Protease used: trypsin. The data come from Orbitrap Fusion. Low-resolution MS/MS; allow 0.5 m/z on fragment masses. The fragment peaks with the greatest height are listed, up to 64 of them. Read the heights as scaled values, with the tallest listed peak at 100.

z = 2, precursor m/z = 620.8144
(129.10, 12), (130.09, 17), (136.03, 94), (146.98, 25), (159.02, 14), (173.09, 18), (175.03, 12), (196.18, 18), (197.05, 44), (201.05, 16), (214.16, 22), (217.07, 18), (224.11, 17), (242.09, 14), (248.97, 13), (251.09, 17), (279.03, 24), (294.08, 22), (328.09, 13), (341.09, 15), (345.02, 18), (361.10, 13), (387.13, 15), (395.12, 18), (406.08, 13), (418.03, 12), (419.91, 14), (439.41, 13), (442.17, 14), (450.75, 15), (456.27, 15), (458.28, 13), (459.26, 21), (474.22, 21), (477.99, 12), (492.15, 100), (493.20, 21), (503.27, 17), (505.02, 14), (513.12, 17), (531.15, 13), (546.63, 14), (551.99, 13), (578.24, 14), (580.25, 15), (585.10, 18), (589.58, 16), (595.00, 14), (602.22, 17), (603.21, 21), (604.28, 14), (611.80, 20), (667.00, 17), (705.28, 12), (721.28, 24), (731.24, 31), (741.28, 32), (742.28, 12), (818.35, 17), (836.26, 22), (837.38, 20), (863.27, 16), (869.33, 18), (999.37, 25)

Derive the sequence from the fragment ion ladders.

For the precursor at m/z 620.8144 in charge state 2+, the neutral mass is 1239.614 Da.

y ladder as read from the C-terminus, with water plus a proton (19.018) as the base:
y1 146.98: +127.96 = K/Q
y2 294.08: +147.10 = F
y3 395.12: +101.04 = T
y4 492.15: +97.03 = P
y6 721.28: +229.13 = a gap (could be D + N, or K/Q + T, in either order)
y7 836.26: +114.98 = D
y8 999.37: +163.11 = Y
Spacing between the final y ion and MH+: 241.25 = a gap (could be K/Q + L/I, in either order)

Partial sequence: {241.25}YD{229.13}PTF(K/Q).

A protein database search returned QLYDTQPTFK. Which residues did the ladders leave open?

241.25: QL, 241.143 by calculation
229.13: TQ, 229.106 by calculation
Calculated mass 1239.614 Da; observed 1239.614 Da.

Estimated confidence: 0.99
What each peak is:
492.15	y4
136.03	imm Y
731.24	b6-H2O
146.98	y1
999.37	y8
721.28	y6
214.16	a2
294.08	y2
836.26	y7
603.21	b5-H2O or y5-NH3
493.20	y4 isotope
474.22	y4-H2O
611.80	precursor-H2O^2+
395.12	y3
224.11	b2-H2O
818.35	y7-H2O or a7
602.22	y5-H2O
387.13	b3-H2O
242.09	b2
361.10	y6^2+